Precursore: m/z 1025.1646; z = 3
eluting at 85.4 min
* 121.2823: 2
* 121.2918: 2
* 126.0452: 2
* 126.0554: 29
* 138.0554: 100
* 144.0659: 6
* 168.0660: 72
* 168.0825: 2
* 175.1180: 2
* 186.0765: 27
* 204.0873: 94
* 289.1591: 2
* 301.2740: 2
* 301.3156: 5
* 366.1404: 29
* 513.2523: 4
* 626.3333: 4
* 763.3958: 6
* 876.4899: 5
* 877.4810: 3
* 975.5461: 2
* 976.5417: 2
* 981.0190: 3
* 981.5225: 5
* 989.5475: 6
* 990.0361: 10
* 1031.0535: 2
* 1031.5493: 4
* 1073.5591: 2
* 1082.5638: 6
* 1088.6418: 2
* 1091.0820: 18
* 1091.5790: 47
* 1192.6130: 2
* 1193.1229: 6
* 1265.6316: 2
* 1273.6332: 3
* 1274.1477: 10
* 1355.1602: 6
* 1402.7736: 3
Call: NSFN[+1095.3966]ISNLLVLHLSHNR, probability 90%
Share of listed intensity explained: 73%; Bond coverage: 9 of 16; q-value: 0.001; Measured neutral mass: 3072.472 Da; Order taken from the database: N1-I5, S6-L8, S14-H15
Explained peaks:
175.1180  y1
289.1591  y2
513.2523  y4
626.3333  y5
763.3958  y6
876.4899  y7
975.5461  y8
1088.6418  y9
1402.7736  y12
138.0554  HexNAc fragment
144.0659  HexNAc fragment
168.0660  HexNAc-2H2O
186.0765  HexNAc-H2O
204.0873  HexNAc
366.1404  HexHexNAc
989.5475  Y0^2+
1091.0820  Y1^2+
1192.6130  Y2^2+
1273.6332  Y3^2+
976.5417  y8 isotope
1193.1229  Y2^2+ isotope

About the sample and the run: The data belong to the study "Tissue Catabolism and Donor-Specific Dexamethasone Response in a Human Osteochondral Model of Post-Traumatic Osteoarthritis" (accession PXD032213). The sample material stems from Homo sapiens. Protein digestion was performed with trypsin. Instrument: Q Exactive HF-X (fragmentation by HCD).